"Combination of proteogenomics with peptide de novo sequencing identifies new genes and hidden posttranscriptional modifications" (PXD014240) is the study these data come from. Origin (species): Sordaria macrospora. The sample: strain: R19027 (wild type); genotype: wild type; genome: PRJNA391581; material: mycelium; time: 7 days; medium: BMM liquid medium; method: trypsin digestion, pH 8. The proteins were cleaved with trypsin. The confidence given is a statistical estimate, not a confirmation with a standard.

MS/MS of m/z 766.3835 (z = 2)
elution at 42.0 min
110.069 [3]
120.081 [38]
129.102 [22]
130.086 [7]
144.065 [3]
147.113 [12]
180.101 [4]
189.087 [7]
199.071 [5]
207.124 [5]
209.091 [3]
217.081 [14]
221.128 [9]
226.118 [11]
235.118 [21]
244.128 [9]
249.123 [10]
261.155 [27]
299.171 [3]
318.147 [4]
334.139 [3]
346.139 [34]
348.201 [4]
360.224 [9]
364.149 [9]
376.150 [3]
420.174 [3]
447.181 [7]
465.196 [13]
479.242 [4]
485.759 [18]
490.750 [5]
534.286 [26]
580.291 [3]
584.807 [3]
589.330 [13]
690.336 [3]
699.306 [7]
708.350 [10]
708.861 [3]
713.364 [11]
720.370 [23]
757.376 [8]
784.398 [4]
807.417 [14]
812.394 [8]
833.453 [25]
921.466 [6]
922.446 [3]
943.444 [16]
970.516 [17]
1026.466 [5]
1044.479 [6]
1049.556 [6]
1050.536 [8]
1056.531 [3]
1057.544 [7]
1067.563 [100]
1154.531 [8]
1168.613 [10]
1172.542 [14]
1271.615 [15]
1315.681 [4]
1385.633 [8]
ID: DTFTPHLMTQVNK 99%
Modified residues: none
Bond coverage: 12 of 12
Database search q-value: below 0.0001
Protein match: Minor extracellular protease vpr (SMACR_06677, A0A8S8ZWB8)
Taxon: Sordaria macrospora
Observed mass: 1530.752 Da
Order taken from the database: none
Assigned peaks:
- 147.11: y1
- 261.16: y2
- 360.22: y3
- 589.33: y5
- 720.37: y6
- 833.45: y7
- 970.52: y8
- 485.76: y8^2+
- 1067.56: y9
- 534.29: y9^2+
- 1168.61: y10
- 584.81: y10^2+
- 1315.68: y11
- 708.86: y12^2+
- 217.08: b2
- 364.15: b3
- 465.20: b4
- 699.31: b6
- 812.39: b7
- 943.44: b8
- 1044.48: b9
- 1172.54: b10
- 1271.62: b11
- 129.10: y1-H2O
- 130.09: y1-NH3
- 244.13: y2-NH3
- 1049.56: y9-H2O
- 1050.54: y9-NH3
- 199.07: b2-H2O
- 346.14: b3-H2O
- 447.18: b4-H2O
- 1026.47: b9-H2O
- 1154.53: b10-H2O
- 189.09: a2
- 784.40: a7
- 757.38: precursor-H2O^2+
- 207.12: internal PH-CO
- 221.13: internal TF-CO
- 235.12: internal PH
- 249.12: internal TF
- 348.20: internal PHL
- 479.24: internal PHLM
- 580.29: internal PHLMT
- 708.35: internal PHLMTQ
- 110.07: imm. H
- 120.08: imm. F